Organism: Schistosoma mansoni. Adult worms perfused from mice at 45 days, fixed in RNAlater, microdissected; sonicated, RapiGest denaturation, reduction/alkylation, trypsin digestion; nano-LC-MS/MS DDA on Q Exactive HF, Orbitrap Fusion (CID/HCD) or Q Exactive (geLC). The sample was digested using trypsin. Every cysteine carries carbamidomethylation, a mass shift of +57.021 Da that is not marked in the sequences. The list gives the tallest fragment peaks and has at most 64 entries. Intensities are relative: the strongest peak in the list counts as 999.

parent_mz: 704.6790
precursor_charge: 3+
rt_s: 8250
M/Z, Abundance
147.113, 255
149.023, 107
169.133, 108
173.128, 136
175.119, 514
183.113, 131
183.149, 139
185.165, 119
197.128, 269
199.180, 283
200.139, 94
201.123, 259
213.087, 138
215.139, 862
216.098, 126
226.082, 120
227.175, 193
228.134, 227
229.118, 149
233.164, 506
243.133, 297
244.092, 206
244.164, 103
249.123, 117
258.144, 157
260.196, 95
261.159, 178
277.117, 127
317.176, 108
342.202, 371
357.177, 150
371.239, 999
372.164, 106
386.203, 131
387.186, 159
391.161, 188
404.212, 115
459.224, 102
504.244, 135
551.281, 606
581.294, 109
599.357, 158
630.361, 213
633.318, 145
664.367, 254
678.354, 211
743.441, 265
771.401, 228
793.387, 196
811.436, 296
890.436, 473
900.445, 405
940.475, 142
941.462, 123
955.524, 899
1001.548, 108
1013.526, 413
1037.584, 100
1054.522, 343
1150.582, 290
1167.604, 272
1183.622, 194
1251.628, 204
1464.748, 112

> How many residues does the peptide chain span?
18 residues in total.

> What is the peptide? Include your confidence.
1. LFENEDITHIEGDIDPVR	very high

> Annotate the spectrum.
371.239 -> y3, 175.119 -> y1, 233.164 -> a2, 1013.526 -> y9, 900.445 -> y8, 1150.582 -> y10, 771.401 -> y7, 1251.628 -> y11, 391.161 -> int(FEN), 261.159 -> b2, 599.357 -> y5, 504.244 -> b4, 386.203 -> y7++